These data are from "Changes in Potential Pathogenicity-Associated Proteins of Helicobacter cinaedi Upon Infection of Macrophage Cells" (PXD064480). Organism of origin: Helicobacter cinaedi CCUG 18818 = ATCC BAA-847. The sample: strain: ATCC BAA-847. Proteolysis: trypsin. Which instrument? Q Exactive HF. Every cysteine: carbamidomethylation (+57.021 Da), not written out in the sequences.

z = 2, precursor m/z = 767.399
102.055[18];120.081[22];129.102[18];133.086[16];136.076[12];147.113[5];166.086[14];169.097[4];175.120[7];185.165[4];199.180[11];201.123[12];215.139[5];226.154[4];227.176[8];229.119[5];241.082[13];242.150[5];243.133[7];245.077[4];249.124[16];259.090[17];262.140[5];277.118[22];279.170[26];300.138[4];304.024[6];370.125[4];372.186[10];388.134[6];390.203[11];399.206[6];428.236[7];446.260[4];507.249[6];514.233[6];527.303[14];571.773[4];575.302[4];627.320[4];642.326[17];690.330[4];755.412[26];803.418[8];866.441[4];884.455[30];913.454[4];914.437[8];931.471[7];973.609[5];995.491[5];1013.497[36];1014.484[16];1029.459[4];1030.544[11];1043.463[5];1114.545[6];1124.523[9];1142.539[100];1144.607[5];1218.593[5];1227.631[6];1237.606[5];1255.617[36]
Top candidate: KPMAVDIEEELLF
Conf.: firm, 99%
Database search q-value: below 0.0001
Observed mass: 1532.783 Da
Residues whose order the peaks leave open: K1-P2, M3-A4
Fragment matches: 1142.539 [b10], 1013.497 [b9], 1255.617 [b11], 884.455 [b8], 279.170 [y2], 755.412 [b7], 120.081 [imm. F], 102.055 [imm. E], 259.090 [internal-EE], 642.326 [b6], 527.303 [b5], 166.086 [y1], 241.082 [internal-EE-H2O], 201.123 [internal-DI-CO], 199.180 [internal-LL-CO], 1124.523 [b10-H2O], 227.176 [internal-LL], 243.133 [internal-IE], 428.236 [b4], 507.249 [b9 2+], 1227.631 [a11], 399.206 [internal-PMAV], 514.233 [internal-PMAVD], 388.134 [internal-EEE], 1114.545 [a10], 215.139 [internal-IE-CO], 1237.606 [b11-H2O], 229.119 [internal-DI], 995.491 [b9-H2O], 627.320 [internal-PMAVDI], 866.441 [b8-H2O], 226.154 [b2], 300.138 [internal-PMA], 571.773 [b10 2+], 370.125 [internal-EEE-H2O]
Apparently also in the isolation window: EFILVQLDEAIDK (2+), giving 147.113 [y1], 262.140 [y2], 277.118 [b2], 390.203 [b3], 446.260 [y4], 575.302 [y5], 690.330 [y6], 803.418 [y7], 931.471 [y8], 1030.544 [y9]